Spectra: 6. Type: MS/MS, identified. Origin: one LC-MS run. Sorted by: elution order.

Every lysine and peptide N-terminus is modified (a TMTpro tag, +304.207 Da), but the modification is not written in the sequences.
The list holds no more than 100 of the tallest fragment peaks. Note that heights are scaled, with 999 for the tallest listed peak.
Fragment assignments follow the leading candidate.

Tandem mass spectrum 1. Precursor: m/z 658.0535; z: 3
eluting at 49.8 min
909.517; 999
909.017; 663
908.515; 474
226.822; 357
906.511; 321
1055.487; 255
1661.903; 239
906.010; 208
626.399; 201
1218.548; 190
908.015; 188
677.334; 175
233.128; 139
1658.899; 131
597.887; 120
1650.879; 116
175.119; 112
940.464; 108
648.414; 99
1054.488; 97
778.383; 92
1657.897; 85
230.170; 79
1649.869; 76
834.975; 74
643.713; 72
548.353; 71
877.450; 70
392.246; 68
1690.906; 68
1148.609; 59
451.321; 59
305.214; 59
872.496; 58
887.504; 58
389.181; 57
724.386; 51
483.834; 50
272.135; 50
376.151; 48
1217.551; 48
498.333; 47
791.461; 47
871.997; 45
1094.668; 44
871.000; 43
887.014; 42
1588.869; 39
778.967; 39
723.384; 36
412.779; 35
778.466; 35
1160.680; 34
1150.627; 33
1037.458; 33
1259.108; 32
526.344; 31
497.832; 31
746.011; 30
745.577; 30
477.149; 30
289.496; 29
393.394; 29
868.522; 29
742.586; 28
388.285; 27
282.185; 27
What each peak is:
y1	175.119
y2-NH3	272.135
cleaved tag	305.214
b1	392.246
b2++	412.779
b4++	497.832
b5++	548.353
b6++	597.887
b7++	648.414
y5	677.334
y6	778.383
b9++	778.466
b9++ M+1	778.967
y7	877.450
y10	1148.609
Possible identities: {"SKGLTVTPYQNR": "90%"}
Calculated monoisotopic mass: 1971.1399 Da | Observed mass: 1971.139 Da

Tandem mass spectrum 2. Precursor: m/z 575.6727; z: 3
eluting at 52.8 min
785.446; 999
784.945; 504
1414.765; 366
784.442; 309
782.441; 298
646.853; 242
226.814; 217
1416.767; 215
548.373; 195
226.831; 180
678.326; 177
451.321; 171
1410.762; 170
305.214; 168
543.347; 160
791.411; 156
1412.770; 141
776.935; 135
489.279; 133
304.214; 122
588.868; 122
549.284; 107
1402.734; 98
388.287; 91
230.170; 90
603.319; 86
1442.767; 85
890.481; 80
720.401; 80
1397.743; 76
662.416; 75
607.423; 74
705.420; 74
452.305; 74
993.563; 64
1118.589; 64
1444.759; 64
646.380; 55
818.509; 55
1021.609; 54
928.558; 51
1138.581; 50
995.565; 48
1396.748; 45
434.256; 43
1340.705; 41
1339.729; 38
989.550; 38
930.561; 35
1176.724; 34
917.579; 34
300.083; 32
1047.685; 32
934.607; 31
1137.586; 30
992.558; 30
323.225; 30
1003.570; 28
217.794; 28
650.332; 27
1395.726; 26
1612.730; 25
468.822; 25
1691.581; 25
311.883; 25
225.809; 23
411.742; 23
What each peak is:
y2++	304.214
cleaved tag	305.214
b1	434.256
y1	451.321
b2	549.284
y7++	588.868
y2	607.423
y8++	646.380
a3	650.332
b3	678.326
y3-NH3	705.420
b4	791.411
y4-NH3	818.509
b5	890.481
y5-NH3	917.579
y5	934.607
b6	1003.570
y6	1047.685
b7	1118.589
y7	1176.724
Possible identities: {"EDEIVIDRK": "99%"}
Calculated monoisotopic mass: 1723.9965 Da | Observed mass: 1723.996 Da

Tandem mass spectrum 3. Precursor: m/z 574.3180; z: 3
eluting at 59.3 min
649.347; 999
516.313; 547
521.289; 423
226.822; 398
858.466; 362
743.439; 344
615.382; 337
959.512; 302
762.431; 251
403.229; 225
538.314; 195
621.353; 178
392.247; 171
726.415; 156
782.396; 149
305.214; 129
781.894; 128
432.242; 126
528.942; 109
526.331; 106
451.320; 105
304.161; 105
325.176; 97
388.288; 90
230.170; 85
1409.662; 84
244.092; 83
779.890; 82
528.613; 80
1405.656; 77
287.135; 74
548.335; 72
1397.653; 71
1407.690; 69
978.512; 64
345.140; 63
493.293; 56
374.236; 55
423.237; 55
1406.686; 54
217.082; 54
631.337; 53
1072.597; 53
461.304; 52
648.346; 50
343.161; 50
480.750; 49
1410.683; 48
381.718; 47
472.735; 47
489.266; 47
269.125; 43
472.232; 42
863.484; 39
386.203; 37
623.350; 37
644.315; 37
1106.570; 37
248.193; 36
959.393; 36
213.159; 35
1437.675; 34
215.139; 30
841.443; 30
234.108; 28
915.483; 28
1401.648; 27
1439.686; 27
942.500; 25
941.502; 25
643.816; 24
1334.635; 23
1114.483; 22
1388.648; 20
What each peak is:
internal-VL	213.159
internal-LT	215.139
internal-TD	217.082
internal-DQ	244.092
y2-NH3	287.135
y2	304.161
cleaved tag	305.214
internal-DQV	343.161
internal-TDQ	345.140
y3-NH3	386.203
b1	392.247
y3	403.229
a2	493.293
y4	516.313
b2	521.289
y5	615.382
a3	621.353
b3-H2O	631.337
b3	649.347
y6-NH3	726.415
y6	743.439
b4	762.431
y7-NH3	841.443
y7	858.466
b5	863.484
y8-H2O	941.502
y8-H2O M+1	942.500
y8	959.512
b6	978.512
y9	1072.597
b7	1106.570
Possible identities: {"SEQLTDQVLVER": "99%"}
Calculated monoisotopic mass: 1719.9328 Da | Observed mass: 1719.932 Da

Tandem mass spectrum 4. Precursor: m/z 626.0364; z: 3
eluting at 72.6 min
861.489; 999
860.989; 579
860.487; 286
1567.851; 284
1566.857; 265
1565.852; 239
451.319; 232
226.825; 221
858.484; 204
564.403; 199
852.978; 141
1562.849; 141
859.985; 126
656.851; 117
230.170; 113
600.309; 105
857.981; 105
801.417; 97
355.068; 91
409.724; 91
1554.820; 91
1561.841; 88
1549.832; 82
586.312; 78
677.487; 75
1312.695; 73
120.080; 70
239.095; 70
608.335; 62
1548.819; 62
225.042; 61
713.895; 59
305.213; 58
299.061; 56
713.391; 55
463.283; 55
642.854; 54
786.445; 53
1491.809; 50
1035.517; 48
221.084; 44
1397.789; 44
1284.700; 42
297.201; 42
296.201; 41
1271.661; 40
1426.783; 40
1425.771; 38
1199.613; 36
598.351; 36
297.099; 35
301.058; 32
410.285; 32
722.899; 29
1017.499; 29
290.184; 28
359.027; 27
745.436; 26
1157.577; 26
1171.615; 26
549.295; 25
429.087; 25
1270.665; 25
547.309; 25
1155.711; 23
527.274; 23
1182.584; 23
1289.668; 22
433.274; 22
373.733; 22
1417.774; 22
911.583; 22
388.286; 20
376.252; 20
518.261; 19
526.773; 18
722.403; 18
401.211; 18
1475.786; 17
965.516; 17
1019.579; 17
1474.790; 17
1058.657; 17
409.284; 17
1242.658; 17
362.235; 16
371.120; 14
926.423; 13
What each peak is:
immonium F	120.080
cleaved tag	305.213
b1	362.235
b5-NH3++	401.211
b5++	409.724
b2	433.274
y1	451.319
b7-NH3++	518.261
b7++	526.773
b7++ M+1	527.274
b3	547.309
y2	564.403
b8++	600.309
b9++	656.851
y3	677.487
b10++	713.391
y9-NH3++	713.895
b5-NH3	801.417
y5	911.583
b6	965.516
b7-NH3	1035.517
y6	1058.657
a8	1171.615
b8-NH3	1182.584
b8	1199.613
a9	1284.700
b9	1312.695
a10	1397.789
b10	1425.771
y9-NH3	1426.783
Possible identities: {"GANRDFSFIIK": "99%"}
Calculated monoisotopic mass: 1875.0864 Da | Observed mass: 1875.087 Da

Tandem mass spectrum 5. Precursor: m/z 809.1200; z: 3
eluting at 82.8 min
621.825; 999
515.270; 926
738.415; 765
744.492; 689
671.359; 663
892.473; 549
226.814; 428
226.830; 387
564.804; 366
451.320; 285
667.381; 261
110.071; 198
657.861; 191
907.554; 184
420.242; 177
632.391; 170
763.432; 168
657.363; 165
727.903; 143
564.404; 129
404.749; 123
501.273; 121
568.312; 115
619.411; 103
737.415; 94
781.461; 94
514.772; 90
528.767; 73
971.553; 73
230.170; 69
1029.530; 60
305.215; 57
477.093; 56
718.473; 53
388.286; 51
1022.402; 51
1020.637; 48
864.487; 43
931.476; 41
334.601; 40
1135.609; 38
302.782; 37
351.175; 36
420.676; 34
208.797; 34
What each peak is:
immonium H	110.071
cleaved tag	305.215
internal-HVN	351.175
y4++	404.749
b1	420.242
y1	451.320
b6++	515.270
y2	564.404
b7++	564.804
b8++	621.825
b3	632.391
b9++	671.359
b10++	727.903
y4-CH4SO	744.492
b4	763.432
b5	892.473
y5-CH4SO	907.554
b13++	931.476
y5	971.553
y6-CH4SO	1020.637
b6	1029.530
Possible identities: {"DVLMEHVNVLYPM[Oxidation]LK": "99%"}
Calculated monoisotopic mass: 2424.3406 Da | Observed mass: 2424.338 Da

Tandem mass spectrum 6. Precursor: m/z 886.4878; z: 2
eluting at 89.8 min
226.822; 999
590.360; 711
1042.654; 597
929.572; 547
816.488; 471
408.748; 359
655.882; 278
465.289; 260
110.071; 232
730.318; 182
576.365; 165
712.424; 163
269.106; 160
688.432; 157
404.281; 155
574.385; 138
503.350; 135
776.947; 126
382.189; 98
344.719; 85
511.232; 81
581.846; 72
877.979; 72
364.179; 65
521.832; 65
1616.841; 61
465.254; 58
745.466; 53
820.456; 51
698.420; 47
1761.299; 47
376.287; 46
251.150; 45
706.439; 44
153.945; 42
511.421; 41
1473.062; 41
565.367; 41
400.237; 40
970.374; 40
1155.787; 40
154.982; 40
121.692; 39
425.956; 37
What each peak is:
immonium H	110.071
internal-IH	251.150
internal-HM	269.106
a1	376.287
internal-IHM	382.189
b1	404.281
b2	503.350
internal-HMLE	511.232
b3	574.385
b8-NH3++	581.846
b8++	590.360
b9++	655.882
b4	688.432
b10++	712.424
y6	730.318
b11++	776.947
b5	816.488
b12++	820.456
p-NH3++	877.979
b6	929.572
b7	1042.654
Possible identities: {"VVANQIIHMLESN": "99%"}
Calculated monoisotopic mass: 1770.9623 Da | Observed mass: 1770.961 Da

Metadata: Protein cleavage by trypsin. The experiment used Orbitrap Fusion Lumos as its mass spectrometer.